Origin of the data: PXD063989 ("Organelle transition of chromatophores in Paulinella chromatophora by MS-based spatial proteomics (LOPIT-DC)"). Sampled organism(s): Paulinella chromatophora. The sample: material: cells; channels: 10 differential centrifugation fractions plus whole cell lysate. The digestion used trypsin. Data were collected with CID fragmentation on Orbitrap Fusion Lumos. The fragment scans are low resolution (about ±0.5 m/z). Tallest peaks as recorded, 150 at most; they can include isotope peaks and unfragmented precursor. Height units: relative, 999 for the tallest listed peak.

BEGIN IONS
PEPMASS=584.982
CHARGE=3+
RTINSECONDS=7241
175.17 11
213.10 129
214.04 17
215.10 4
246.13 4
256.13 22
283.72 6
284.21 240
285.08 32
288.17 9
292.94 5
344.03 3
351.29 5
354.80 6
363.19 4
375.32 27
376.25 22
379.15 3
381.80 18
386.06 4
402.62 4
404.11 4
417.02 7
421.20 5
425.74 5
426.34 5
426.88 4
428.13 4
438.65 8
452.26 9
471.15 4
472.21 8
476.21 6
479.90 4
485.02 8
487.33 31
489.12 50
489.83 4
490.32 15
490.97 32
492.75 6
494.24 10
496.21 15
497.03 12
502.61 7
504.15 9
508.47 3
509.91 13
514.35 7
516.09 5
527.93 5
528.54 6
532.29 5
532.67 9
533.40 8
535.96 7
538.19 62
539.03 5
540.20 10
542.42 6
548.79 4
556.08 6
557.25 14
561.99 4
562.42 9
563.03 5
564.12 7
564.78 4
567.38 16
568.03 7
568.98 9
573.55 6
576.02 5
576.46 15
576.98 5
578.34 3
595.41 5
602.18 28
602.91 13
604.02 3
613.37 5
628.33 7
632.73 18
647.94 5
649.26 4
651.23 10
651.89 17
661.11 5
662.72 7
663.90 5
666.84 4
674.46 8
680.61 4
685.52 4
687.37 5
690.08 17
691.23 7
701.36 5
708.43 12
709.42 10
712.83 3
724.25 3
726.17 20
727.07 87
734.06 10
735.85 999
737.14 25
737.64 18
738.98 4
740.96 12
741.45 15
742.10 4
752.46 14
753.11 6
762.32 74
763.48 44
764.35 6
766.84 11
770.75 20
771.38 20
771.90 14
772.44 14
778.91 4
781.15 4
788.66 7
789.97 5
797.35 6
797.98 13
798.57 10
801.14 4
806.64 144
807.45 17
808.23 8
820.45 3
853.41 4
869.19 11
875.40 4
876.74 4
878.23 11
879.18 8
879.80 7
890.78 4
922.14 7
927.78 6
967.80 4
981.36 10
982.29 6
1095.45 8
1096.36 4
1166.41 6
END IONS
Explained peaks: y3 +SIR 375.32, y5 +IN 602.18, y6 +C[Carbamidomethyl] 762.32, y13++ 735.85, y14++ +A 771.38, y15++ +A 806.64, b2 +[Acetyl]-VA 213.10, b3 +A 284.21, b10-H2O++ 487.33, a3 256.13, y6 iso1 763.48
Candidates: {"[Acetyl]-VAAPAPLDTLC[Carbamidomethyl]INSIR": 0.99}
Mods: acetylation on the N-terminus and carbamidomethylation on C11 | Calculated monoisotopic mass: 1751.9240 Da | Share of listed intensity explained: 57% | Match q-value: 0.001